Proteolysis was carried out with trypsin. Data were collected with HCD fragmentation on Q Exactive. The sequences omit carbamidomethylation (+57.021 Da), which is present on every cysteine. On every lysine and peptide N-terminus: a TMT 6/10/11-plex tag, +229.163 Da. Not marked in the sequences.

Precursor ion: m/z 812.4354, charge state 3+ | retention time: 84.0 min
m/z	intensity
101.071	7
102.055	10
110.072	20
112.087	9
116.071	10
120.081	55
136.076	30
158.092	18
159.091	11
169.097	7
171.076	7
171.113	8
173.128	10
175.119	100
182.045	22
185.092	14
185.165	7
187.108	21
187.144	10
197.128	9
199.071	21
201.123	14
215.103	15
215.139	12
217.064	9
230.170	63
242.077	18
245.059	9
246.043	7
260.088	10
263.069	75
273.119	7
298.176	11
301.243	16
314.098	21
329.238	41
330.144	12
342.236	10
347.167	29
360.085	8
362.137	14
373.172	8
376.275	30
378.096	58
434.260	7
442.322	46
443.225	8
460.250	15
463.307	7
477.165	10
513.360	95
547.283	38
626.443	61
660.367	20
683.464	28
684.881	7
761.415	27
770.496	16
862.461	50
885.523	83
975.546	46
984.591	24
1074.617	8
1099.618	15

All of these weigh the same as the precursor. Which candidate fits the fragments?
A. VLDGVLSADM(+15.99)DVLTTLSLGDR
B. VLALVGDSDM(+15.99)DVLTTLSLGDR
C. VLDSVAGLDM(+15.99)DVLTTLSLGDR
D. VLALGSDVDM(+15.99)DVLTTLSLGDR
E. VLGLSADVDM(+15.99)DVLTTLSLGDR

VLALGSDVDM(+15.99)DVLTTLSLGDR, labeled D. Matched fragment ions of the b and y series: 13 for A, 15 for B, 13 for C, 18 for D and 15 for E.

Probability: 0.99
Matched peaks: [(112.087, "imm R-17"), (158.092, "y1-17"), (171.113, "int LG"), (173.128, "int LS-28"), (175.119, "y1"), (187.108, "int DV-28"), (187.144, "int LT-28"), (197.128, "int LT-18"), (201.123, "int LS"), (215.103, "int DV"), (215.139, "int LT"), (230.170, "cleaved tag"), (242.077, "int GSD-18"), (260.088, "int GSD"), (263.069, "int DM(+15.99)"), (273.119, "y2-17"), (301.243, "a1"), (329.238, "b1"), (330.144, "y3-17"), (347.167, "y3"), (362.137, "int VDM(+15.99)"), (373.172, "int LGSD"), (378.096, "int DM(+15.99)D"), (442.322, "b2"), (443.225, "y4-17"), (460.250, "y4"), (477.165, "int DVDM(+15.99)"), (513.360, "b3"), (547.283, "y5"), (626.443, "b4"), (660.367, "y6"), (683.464, "b5"), (761.415, "y7"), (770.496, "b6"), (862.461, "y8"), (885.523, "b7"), (975.546, "y9"), (984.591, "b8"), (1074.617, "y10"), (1099.618, "b9")]